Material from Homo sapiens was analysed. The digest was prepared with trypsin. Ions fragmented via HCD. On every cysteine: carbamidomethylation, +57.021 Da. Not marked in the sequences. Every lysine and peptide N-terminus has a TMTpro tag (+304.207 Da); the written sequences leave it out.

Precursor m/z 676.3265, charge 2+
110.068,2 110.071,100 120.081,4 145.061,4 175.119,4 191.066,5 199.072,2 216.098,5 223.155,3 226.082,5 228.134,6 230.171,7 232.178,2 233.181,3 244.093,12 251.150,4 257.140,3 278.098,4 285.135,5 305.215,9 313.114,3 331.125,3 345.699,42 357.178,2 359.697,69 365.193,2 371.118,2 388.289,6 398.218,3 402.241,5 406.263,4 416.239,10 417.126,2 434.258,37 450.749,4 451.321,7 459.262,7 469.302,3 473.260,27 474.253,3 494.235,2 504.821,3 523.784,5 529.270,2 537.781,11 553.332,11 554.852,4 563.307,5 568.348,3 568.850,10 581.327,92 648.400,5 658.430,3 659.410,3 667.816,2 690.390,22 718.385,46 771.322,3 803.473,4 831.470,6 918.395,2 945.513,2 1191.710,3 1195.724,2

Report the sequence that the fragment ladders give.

The precursor ion at m/z 676.3265 carries charge 2+, so its neutral mass is 1350.638 Da.

y ladder (C-terminus first), start = water + proton (19.018):
y2 191.066: +172.048 = a gap, perhaps D + G
y3 278.098: +87.032 = S
y? 771.322: +493.224 = an unassigned stretch
y? 918.395: +147.073 = F
Interval from the last y ion to the full peptide (MH+): 433.25 = E with the terminal +304.21

Take a proton (1.007) as the start and read the b series from the N-terminus:
b1 434.258: +433.251 = E with the terminal +304.21
b2 581.327: +147.069 = F
b3 718.385: +137.058 = H
b4 831.470: +113.085 = L/I
b5 945.513: +114.043 = N

Between the cleavages of b 945.513 and y 278.098, by the precursor mass: 129.04 = E

Combined: EFHLNES{172.048}. These steps give only the mass of each gap. L = Leu or Ile.

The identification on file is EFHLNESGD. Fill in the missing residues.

172.048: GD, 172.048 by calculation
The whole peptide comes to 1350.638 Da, against 1350.638 measured.

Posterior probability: 99%
Fragment ions:
imm H: 110.071
imm F: 120.081
int. SG: 145.061
y2: 191.066
int. NE-CO: 216.098
int. HL-CO: 223.155
int. NE-H2O: 226.082
int. LN: 228.134
int. NE: 244.093
int. HL: 251.150
int. FH-CO: 257.140
y3: 278.098
int. FH: 285.135
cleaved tag: 305.215
int. NES-H2O: 313.114
int. NES: 331.125
int. LNE: 357.178
int. HLN: 365.193
int. FHL: 398.218
a1: 406.263
b4++: 416.239
b1: 434.258
b5++: 473.260
int. HLNE: 494.235
b6-NH3++: 529.270
b6++: 537.781
a2: 553.332
b2: 581.327
prec-NH3++: 667.816
a3: 690.390
b3: 718.385
y7: 771.322
a4: 803.473
b4: 831.470
y8: 918.395
b5: 945.513